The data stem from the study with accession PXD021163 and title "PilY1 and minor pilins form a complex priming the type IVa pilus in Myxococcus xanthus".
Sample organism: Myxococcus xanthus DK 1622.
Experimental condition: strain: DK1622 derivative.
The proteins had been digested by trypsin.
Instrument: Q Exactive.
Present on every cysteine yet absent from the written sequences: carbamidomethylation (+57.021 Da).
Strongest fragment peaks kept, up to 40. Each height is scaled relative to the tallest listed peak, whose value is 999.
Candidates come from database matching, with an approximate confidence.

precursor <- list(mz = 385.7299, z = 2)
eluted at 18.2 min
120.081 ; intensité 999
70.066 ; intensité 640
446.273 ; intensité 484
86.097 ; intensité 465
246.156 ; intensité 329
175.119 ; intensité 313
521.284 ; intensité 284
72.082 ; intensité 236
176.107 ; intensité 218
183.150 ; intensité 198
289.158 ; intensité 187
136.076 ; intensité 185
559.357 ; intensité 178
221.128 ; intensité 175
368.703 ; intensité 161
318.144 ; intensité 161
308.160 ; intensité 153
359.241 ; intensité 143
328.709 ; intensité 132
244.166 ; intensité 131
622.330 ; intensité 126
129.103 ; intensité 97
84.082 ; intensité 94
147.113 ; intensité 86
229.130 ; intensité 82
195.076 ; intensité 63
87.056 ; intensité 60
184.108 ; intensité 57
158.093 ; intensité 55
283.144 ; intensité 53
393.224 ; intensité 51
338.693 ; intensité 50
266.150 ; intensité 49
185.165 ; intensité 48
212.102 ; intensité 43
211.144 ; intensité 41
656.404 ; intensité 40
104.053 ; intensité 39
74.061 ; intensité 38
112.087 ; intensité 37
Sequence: NPISLAR, 99%
Elemental formula: C33H59N11O10 | Error: +0.8 ppm | Bond coverage: 6 of 6 | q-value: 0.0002 | Organism: Myxococcus xanthus | Stretches of unproven order: none
Interpreted peaks:
- y1, 175.12
- y2, 246.16
- y3, 359.24
- y4, 446.27
- y5, 559.36
- y6, 656.40
- y6++, 328.71
- b2, 212.10
- y1-NH3, 158.09
- y2-NH3, 229.13
- b2-NH3, 195.08
- b3-NH3, 308.16
- a1, 87.06
- a2, 184.11
- internal PI-CO, 183.15
- internal PI, 211.14
- immonium P, 70.07
- immonium L/I, 86.10
- immonium R-NH3, 112.09